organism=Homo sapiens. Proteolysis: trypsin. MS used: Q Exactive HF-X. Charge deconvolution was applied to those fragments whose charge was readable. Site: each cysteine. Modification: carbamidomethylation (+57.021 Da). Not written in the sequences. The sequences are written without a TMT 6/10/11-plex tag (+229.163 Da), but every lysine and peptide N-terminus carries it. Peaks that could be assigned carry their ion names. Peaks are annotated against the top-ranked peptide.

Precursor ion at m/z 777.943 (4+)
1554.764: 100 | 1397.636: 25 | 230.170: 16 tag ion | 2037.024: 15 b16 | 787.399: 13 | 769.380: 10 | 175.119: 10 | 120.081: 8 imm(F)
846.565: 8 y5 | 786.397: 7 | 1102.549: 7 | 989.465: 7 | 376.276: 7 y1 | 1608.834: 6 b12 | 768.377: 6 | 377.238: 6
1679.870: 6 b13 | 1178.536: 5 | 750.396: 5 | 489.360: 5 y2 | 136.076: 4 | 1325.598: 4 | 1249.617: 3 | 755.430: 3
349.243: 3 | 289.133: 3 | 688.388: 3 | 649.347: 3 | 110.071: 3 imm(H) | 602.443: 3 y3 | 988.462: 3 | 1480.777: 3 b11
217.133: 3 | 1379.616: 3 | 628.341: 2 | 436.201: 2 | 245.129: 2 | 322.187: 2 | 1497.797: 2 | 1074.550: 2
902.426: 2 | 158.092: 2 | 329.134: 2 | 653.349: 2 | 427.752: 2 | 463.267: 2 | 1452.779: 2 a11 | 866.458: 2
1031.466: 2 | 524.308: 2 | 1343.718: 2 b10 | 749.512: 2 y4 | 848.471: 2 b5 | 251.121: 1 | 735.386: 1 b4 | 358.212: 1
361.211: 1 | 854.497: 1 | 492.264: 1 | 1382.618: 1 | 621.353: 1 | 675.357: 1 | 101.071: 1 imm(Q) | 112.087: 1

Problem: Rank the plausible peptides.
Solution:
  TFEQLHSTIGHQALEDILPFLLK (confident)

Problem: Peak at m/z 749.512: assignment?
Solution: m/z 749.512 represents y4, namely the last 4 residues (FLLK), charge 1+.

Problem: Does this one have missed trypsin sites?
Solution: Missed sites: 0.

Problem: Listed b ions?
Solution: b4, b5, b10, b11, b12, b13 and b16.

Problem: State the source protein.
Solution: Stalled ribosome sensor GCN1 (GCN1, Q92616), residues 2028 to 2050.